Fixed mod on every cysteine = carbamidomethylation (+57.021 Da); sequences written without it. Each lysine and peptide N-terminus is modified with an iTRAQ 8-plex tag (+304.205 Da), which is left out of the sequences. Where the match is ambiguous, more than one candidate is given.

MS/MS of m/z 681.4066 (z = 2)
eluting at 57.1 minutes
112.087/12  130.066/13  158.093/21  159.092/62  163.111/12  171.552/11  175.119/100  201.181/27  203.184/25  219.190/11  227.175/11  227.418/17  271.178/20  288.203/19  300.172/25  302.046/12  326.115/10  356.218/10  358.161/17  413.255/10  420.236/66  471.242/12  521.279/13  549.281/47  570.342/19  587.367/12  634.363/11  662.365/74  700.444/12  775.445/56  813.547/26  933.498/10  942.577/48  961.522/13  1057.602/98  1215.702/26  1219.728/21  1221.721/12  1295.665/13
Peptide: DEIIWLLR
Est. probability: 99%
Also possible: n/a
Mass error: -2.6 ppm | Matched intensity: 67% | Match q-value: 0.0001 | Precursor neutral mass: 1360.799 Da | Order not shown by the fragments: none
Identified fragments: {"175.119": "y1", "662.365": "b3", "420.236": "b1", "159.092": "immonium W", "775.445": "b4", "942.577": "y7", "549.281": "b2", "813.547": "y6", "300.172": "IW internal", "158.093": "y1-NH3", "271.178": "y2-NH3", "288.203": "y2", "570.342": "y4-NH3", "961.522": "b5", "521.279": "a2", "700.444": "y5", "587.367": "y4", "112.087": "immonium R-NH3", "634.363": "a3", "227.175": "II internal", "413.255": "IIW internal", "356.218": "EII internal"}

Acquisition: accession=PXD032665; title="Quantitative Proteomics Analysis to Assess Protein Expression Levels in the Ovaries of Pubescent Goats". Sample species: Capra hircus. Recorded for this sample: strain: Anhui white goat; material: ovary; itraq mix: prepubertal and pubertal ovaries. For digestion, trypsin was used. Instrument = Q Exactive HF.